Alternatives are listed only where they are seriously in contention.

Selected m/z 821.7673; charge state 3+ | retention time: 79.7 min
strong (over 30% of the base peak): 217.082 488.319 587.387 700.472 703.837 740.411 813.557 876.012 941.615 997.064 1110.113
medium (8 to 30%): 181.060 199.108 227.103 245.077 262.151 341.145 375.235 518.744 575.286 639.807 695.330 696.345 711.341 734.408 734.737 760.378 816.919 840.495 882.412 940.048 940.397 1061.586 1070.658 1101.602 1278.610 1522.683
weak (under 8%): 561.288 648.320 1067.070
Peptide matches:
* DEPENQARPENLEQLIVLLSR - very strong
Mods: none
Elemental formula: C105H175N31O37
Precursor error: +1.4 ppm
Matched intensity: 76%
Cleavages seen: 14 of 20
Stretches of unproven order: D1-E2, R8-L12, S20-R21
Identified fragments:
y2: 262.151
y3: 375.235
y4: 488.319
y5: 587.387
y6: 700.472
y7: 813.557
y8: 941.615
y9: 1070.658
y14 2+: 840.495
y15 2+: 876.012
y16 2+: 940.048
y17 2+: 997.064
y18 2+: 1061.586
y19 2+: 1110.113
y19 3+: 740.411
b2: 245.077
b13: 1522.683
b15 2+: 882.412
y19-NH3 2+: 1101.602
a2: 217.082
internal EP-CO: 199.108
internal EP: 227.103
internal PEN: 341.145
internal PENQAR: 696.345

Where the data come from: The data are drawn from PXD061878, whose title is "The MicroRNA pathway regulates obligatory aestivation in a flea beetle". Sample source (organism): Psylliodes chrysocephalus. Recorded for this sample: material: whole body, adult females (pool of 4). Protease for the digest: trypsin. Fragmentation by HCD; spectra measured on Q Exactive.